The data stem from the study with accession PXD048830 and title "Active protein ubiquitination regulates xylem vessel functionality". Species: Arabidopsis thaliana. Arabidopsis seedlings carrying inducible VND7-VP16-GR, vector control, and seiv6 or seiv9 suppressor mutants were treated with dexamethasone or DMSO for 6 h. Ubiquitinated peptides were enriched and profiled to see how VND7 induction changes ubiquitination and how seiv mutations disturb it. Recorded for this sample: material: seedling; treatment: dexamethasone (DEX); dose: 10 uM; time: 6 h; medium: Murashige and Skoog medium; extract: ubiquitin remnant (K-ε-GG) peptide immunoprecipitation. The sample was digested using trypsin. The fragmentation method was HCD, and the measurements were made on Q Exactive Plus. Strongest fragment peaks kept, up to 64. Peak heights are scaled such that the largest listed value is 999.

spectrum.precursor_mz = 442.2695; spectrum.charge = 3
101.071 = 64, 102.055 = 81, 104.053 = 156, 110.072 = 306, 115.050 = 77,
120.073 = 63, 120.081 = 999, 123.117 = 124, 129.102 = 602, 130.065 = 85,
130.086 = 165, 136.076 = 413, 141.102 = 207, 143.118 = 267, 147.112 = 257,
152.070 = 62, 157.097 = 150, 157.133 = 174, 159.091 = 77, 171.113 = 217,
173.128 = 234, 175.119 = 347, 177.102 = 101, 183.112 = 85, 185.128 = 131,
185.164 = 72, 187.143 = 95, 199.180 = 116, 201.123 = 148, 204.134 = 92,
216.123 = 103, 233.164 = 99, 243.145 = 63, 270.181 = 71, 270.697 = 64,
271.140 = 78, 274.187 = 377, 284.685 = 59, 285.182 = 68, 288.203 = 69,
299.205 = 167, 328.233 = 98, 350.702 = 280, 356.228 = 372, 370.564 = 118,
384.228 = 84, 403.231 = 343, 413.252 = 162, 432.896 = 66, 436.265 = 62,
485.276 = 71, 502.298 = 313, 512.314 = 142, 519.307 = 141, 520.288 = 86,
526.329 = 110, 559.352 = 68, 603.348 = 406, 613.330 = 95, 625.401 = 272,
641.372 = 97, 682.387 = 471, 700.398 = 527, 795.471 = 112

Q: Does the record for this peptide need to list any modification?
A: Yes, this peptide carries a diglycine remnant of ubiquitin on K4.

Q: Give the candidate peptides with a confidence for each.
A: VGIK[GG]LPTVEVR
Conf.: 99%

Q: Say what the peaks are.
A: 175.119 is y1+, 274.187 is y2+, 403.231 is y3+, 502.298 is y4+, 603.348 is y5+, 700.398 is y6+, 350.702 is y6++, 157.097 is b2+, 270.181 is b3+, 512.314 is b4+, 625.401 is b5+, 485.276 is y4-NH3+, 682.387 is y6-H2O+, 795.471 is y7-H2O+, 519.307 is y8-H2O++, 129.102 is a2+, 436.265 is precursor-H2O+++, 143.118 is internal GI-CO, 171.113 is internal GI, 173.128 is internal TV-CO, 183.112 is internal TV-H2O, 201.123 is internal TV, 328.233 is internal IK[GG]-CO, 356.228 is internal IK[GG], 413.252 is internal GIK[GG], 102.055 is immonium E

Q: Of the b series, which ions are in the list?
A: b2, b3, b4 and b5.

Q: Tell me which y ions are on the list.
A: y1, y2, y3, y4, y5 and y6.

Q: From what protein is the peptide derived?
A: ABC transporter G family member 36 (ABCG36, Q9XIE2), residues 129 to 139 (not unique: other genes encoding it, 1).